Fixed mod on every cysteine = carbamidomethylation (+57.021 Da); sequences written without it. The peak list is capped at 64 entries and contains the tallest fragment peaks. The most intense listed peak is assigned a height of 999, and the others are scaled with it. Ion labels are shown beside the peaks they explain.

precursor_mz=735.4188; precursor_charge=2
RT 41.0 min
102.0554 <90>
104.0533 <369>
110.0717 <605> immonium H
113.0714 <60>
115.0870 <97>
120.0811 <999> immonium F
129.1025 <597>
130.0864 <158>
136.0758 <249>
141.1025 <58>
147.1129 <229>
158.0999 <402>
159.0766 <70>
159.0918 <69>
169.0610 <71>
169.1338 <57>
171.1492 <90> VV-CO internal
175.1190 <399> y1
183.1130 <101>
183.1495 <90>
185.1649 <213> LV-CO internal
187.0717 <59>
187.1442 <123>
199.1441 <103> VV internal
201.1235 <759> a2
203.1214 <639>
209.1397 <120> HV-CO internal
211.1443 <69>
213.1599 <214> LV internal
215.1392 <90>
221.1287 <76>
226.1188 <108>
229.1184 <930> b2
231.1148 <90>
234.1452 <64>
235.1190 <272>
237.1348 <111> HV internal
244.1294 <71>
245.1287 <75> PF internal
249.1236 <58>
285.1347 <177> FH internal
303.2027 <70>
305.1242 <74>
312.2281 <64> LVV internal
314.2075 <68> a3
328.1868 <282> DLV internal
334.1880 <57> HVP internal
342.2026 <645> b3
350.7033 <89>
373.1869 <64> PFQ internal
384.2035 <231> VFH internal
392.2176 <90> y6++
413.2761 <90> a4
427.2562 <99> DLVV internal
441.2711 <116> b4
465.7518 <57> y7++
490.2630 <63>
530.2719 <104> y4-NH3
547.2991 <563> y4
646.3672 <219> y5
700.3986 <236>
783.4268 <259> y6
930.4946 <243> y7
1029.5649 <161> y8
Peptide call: IDLVVFHVPFQR
Assignment confidence: 99%
Mods: none
Molecular formula: C71H108N18O16
Calculated mass: 1468.8191 Da
Matched intensity: 62%
Order not fixed by the main ion series: I1-D2, P9-Q11

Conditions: Sample conditions: organism: Vibrio anguillarum. Proteins were cut into peptides with trypsin. Setup: Q Exactive, HCD.